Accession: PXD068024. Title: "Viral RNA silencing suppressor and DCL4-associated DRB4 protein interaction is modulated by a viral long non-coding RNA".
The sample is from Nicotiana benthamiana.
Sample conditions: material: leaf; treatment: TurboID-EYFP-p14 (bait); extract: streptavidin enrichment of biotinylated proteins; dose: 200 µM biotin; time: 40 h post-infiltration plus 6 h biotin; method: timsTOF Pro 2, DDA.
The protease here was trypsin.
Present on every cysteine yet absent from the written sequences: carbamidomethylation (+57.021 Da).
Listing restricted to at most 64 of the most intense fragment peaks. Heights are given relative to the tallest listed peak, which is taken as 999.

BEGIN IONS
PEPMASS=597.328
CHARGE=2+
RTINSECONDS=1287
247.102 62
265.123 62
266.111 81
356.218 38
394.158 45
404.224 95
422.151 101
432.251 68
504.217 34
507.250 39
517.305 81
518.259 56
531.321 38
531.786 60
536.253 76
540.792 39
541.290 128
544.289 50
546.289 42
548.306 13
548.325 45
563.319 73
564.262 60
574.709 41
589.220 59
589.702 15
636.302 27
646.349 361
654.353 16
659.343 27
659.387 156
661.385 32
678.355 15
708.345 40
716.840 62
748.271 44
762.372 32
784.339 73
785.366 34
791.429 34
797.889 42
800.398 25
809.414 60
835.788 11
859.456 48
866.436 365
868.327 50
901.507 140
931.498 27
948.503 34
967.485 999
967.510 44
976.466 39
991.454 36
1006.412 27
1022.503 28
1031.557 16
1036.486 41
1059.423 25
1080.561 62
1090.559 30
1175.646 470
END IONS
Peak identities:
404.224	y4
517.305	y5
646.349	y6
809.414	y7
866.436	y8
967.485	y9
1080.561	y10
540.792	y10++
548.306	b5
948.503	b9
531.786	y10-H2O++
659.343	b6-H2O
Peptide: ILTGYEITGAR [0.99]
Modifications: none | Molecular formula: C53H88N14O17 | Calculated monoisotopic mass: 1192.6452 Da | Intensity explained: 43% | Stretches of unproven order: T8-G9, A10-R11